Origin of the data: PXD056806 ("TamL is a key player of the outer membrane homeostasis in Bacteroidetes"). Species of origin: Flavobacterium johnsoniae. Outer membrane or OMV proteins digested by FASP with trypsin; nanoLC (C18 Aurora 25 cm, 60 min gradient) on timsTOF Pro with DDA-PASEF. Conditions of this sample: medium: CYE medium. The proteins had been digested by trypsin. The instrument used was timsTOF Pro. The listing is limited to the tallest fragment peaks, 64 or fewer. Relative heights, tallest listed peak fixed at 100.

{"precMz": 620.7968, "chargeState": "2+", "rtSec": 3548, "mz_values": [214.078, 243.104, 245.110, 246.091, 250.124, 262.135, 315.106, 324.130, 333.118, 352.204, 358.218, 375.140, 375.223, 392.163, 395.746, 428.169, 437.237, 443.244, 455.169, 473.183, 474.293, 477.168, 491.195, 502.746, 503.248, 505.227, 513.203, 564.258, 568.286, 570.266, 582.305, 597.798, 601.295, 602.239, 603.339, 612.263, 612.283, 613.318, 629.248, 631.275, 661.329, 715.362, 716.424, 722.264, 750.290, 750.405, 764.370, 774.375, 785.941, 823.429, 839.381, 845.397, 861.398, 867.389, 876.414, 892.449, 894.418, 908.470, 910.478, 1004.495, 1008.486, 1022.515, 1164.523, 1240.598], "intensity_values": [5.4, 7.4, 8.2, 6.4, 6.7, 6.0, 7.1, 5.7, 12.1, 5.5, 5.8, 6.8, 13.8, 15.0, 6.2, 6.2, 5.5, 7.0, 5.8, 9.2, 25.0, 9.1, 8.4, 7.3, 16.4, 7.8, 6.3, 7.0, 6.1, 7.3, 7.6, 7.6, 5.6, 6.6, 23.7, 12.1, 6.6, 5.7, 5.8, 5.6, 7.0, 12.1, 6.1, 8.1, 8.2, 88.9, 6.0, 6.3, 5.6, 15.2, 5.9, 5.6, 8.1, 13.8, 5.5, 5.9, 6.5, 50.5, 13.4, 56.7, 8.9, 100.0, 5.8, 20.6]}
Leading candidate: SMNSAFEVLDK
Match confidence: firm
Molecular formula: C53H85N13O19S; Calculated monoisotopic mass: 1239.5805 Da; Precursor mass error: -1.2 ppm; Explained intensity: 55%; Species: Flavobacterium johnsoniae
Peak identities: [(245.11, "y2-NH3"), (246.09, "int. MN"), (262.14, "y2"), (333.12, "b3"), (375.22, "y3"), (473.18, "b5-H2O"), (474.29, "y4"), (491.20, "b5"), (503.25, "y9-NH3(2+)"), (568.29, "y10-H2O(2+)"), (603.34, "y5"), (612.28, "parent-NH3(2+)"), (750.29, "b7-NH3"), (750.41, "y6"), (908.47, "y8"), (1004.50, "y9-H2O"), (1022.52, "y9")]